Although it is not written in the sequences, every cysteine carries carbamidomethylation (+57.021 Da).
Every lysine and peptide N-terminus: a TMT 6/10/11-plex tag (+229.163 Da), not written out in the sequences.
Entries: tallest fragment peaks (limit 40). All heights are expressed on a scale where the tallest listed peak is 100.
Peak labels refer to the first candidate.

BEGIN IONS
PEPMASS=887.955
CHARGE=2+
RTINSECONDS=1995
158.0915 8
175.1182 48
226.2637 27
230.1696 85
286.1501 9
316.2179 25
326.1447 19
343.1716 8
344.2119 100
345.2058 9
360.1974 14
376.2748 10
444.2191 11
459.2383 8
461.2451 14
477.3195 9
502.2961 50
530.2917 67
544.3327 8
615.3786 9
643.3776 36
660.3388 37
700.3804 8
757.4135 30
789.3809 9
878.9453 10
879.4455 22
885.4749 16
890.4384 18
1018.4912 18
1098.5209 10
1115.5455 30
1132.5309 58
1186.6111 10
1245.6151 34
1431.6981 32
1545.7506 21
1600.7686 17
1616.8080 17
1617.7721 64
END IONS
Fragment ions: [(175.1182, "y1 +R"), (360.1974, "y3 +GQ"), (461.2451, "y4 +T"), (660.3388, "y6 +AQ"), (789.3809, "y7 +E"), (890.4384, "y8 +T"), (1018.4912, "y9 +Q"), (1132.5309, "y10 +N"), (1245.6151, "y11 +I"), (1431.6981, "y12 +W"), (344.2119, "b1 +N"), (530.2917, "b2 +W"), (643.3776, "b3 +I"), (757.4135, "b4 +N"), (885.4749, "b5 +Q"), (1186.6111, "b8 +TEA"), (1600.7686, "b12"), (158.0915, "y1-NH3"), (286.1501, "y2-NH3"), (343.1716, "y3-NH3"), (444.2191, "y4-NH3"), (316.2179, "a1"), (502.2961, "a2"), (615.3786, "a3"), (878.9453, "parent-H2O^2"), (879.4455, "parent-NH3^2"), (230.1696, "tag ion")]
Putative peptide: NWINQTEAQTGQR (prob. 99%)
Molecular formula: C72[13C]4H120N23[15N]O25
Theoretical neutral mass: 1773.8961 Da
Intensity explained: 77%
Bond coverage: 11 of 12
Protein: Ras GTPase-activating-like protein IQGAP3 (IQGAP3, Q86VI3)
Residues: 1081-1093
Neutral mass: 1773.895 Da
Order not shown by the fragments: G11-Q12

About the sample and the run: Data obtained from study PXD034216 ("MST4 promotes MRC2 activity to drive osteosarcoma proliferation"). The sample material stems from Homo sapiens. Conditions of this sample: strain: SaOS-2; material: osteosarcoma cells; tmt mix: MST4 overexpression and empty vector control, three replicates each. Enzymatic digestion was performed using trypsin. Mass spectrometer Orbitrap Fusion, fragmentation HCD.